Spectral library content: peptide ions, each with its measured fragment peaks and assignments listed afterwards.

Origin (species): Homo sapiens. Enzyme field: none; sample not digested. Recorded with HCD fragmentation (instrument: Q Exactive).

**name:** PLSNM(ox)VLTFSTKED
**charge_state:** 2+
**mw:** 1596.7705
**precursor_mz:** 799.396
mz           I(rel)       Ion
======================================
169.099      7
183.150      100          a2
201.125      8            internal-LS
211.146      53           b2
212.139      9            internal-TK-H2O
226.157      21
230.152      33           internal-TK
240.136      8
245.079      17           y2-H2O
298.178      20           b3
301.116      28
317.185      8            internal-STK
324.230      12
330.168      13
349.121      7            internal-SNM(ox)
357.252      44
386.206      13
391.184      35           y3
412.222      10           b4
414.201      33
437.315      11
448.189      7            internal-SNM(ox)V
492.233      15           y4
495.260      11           b5-CH4SO
513.271      18
542.230      8            b5-NH3
559.258      18           b5
567.278      11
579.267      31           y5
584.309      27
630.332      8            a6
650.350      11
658.328      24           b6
666.350      8
683.377      10
694.346      7
723.872      10           b13-H2O++
726.336      24           y6
732.878      27           b13++
767.399      22           parent-CH4SO++
771.411      24           b7
775.420      8
775.750      12
790.389      20           parent-H2O++
827.381      36           y7
854.451      14           b8-H2O
872.464      14           b8
940.470      34           y8
1001.521     13           b9-H2O
1019.532     10           b9
1039.539     19           y9
1106.561     10           b10
1114.095     13
1114.597     20
1171.586     8
1186.570     8            y10
1189.605     8            b11-H2O
1190.609     11           b11-H2O iso1
1236.619     9            y11-CH4SO
1254.613     9
1300.619     11           y11
1323.653     27           y12-CH4SO
1387.651     51           y12
1500.730     8            y13
P(correct): 99%

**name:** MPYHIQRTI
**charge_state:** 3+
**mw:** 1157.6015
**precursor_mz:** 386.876
mz           I(rel)       Ion
======================================
129.103      19
132.103      7            y1
136.077      15           immonium Y
138.067      4
157.135      8
166.062      2
185.130      4
200.141      2
223.157      6            internal-HI-CO
227.117      3
230.152      3
233.130      34           internal-PY-CO
241.115      3
251.152      6            internal-HI
260.200      3
261.125      8            internal-PY
273.137      4            internal-YH-CO
284.105      3
285.169      2            internal-QR
286.197      3
294.709      6
299.498      2
301.132      14           internal-YH
305.502      6
327.690      9
329.127      4
330.228      8
333.180      4
343.197      26           y8+++
361.248      4
370.876      13
384.232      100          y6++
389.225      4
389.254      9            y3
398.185      21           internal-PYH
398.219      4
404.228      2
409.222      4
412.294      4
414.217      5            internal-YHI
442.211      3
448.744      6
457.749      18
460.314      4
465.765      34           y7++
470.756      15
481.222      5
483.275      2
499.303      3            y4-H2O
500.284      3            y4-NH3
505.285      5            y8-H2O++
511.269      4            internal-PYHI
514.291      84           y8++
517.313      49           y4
528.356      3
532.309      2
541.297      4
588.411      8
630.398      67           y5
654.374      3
659.449      13
767.458      53           y6
930.521      18           y7
940.509      3
P(correct): 99%

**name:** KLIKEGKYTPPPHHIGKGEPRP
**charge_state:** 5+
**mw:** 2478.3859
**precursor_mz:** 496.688
mz           I(rel)       Ion
======================================
186.125      10           internal-GK
195.114      8            internal-PP
197.166      16
199.182      18
223.157      9            internal-HI-CO
225.161      8            b2-NH3
235.121      9            internal-PH
237.125      10
242.188      9            b2
251.152      11           internal-HI
269.163      16
279.136      10
330.856      33           y9+++
366.180      10
369.227      78           y3
375.225      10
380.900      8
381.231      13
386.904      11           b10+++
390.756      9            b7-NH3++
399.268      8            b7++
413.582      8
419.251      9            b11+++
427.251      15           y8++
441.245      17           y12+++
467.755      10
468.007      10
469.258      11
473.596      73           y13+++
479.267      9
489.881      9
490.081      11
490.488      10
493.283      83           parent-NH3^5
493.483      100          parent-NH3^5 iso1
493.684      75           parent-NH3^5 iso2
493.888      53           parent-NH3^5 iso3
494.092      31
494.297      9
524.294      9
531.326      13           b9++
532.287      8
555.292      25           y5
560.313      12
560.564      15
564.311      30           y10++
579.852      8            b10++
588.584      14
588.836      20
589.087      18
593.106      9
595.353      9
612.838      50           y11++
652.349      8
661.364      53           y12++
666.353      9            y18+++
707.374      8
709.054      19           y19+++
709.891      49           y13++
740.411      32           y7
745.442      8            b13++
776.326      8
853.494      14           y8
990.558      10           y9
P(correct): 99%

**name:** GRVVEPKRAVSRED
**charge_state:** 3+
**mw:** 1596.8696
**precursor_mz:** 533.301
mz           I(rel)       Ion
======================================
159.078      6
169.098      9
171.078      6
187.073      6
189.088      6
197.105      20           b2-NH3
214.131      13           b2
216.099      14
217.084      11
221.086      12
225.044      9
226.157      7            internal-PK
239.097      13
240.136      10
245.079      9            y2-H2O
271.106      6
299.063      7
313.199      5            b3
315.169      5
329.148      5
350.122      5
416.719      7            y7++
445.940      17
451.944      5
461.786      12           b8++
471.780      7
479.624      16
488.955      23
489.288      23
494.958      76
497.861      6
500.845      25
504.101      4
506.226      7            y4
508.618      10
513.324      9
513.619      12
514.283      6
515.871      13
516.224      6
519.289      6
520.782      13           y9-NH3++
521.954      15
524.488      8
524.608      5
524.687      6
525.278      6
527.297      17           parent-H2O+++
527.626      86           parent-NH3+++
529.039      5
529.295      100          y9++
541.313      63           b5
565.355      8
565.605      7
593.814      8            y10++
605.295      5            y5
643.351      24           y11++
659.896      7            b12-NH3++
676.331      21           y6
692.886      33           y12++
724.409      5            b13-NH3++
724.916      6            b13-NH3++ iso1
753.471      10
815.409      7            y7-NH3
P(correct): 99%